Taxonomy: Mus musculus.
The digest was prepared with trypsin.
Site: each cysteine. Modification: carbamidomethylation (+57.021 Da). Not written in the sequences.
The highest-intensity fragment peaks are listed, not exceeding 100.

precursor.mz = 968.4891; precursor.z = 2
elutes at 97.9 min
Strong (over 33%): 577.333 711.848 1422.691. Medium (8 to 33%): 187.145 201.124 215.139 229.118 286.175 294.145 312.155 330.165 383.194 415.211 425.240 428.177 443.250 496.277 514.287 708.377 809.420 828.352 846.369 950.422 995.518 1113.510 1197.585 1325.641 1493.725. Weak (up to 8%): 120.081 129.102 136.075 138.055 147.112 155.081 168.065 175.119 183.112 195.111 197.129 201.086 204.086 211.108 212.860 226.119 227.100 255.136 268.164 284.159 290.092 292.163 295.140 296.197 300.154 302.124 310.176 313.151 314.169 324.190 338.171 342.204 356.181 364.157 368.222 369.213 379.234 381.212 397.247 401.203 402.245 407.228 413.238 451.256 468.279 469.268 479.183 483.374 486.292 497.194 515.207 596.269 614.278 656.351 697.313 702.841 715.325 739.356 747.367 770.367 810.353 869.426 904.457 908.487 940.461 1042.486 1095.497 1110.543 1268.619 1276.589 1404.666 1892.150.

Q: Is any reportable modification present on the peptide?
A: None.

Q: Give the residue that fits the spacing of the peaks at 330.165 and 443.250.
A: Spacing 113.085 -> leucine or isoleucine (L/I), residue mass 113.084.

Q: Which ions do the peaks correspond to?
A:
ion	m/z
y1-H2O	129.10
immonium Y	136.08
y1	147.11
int PG	155.08
int TL-CO	187.15
int PV	197.13
a2	201.12
b2-H2O	211.11
int TL	215.14
int APG	226.12
b2	229.12
int PVA	268.16
int TLA	286.18
y2-H2O	292.16
y2	310.18
b3-H2O	312.16
int PGAS	313.15
b3	330.17
y3	381.21
b4-H2O	425.24
int PGASD	428.18
b4	443.25
a5	486.29
b5-H2O	496.28
b5	514.29
int PGASDS	515.21
y5	577.33
y14-H2O 2+	702.84
y6	708.38
y14 2+	711.85
y15 2+	747.37
y7	809.42
y8	908.49
y9	995.52
y10	1110.54
y11	1197.59
y12	1268.62
y13	1325.64
y14-H2O	1404.67
y14	1422.69
y15	1493.73

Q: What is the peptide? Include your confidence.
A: EVTLAPGASDSVTMPVAYK - confident, 99%

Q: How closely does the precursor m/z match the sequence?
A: Referenced to the computed m/z of 968.4902, the error is -1.2 ppm.

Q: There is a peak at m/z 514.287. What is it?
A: That's b5 at m/z 514.287, in other words the first 5 residues (EVTLA), charge 1+.

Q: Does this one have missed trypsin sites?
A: None.

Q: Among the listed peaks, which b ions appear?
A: b2, b3, b4 and b5.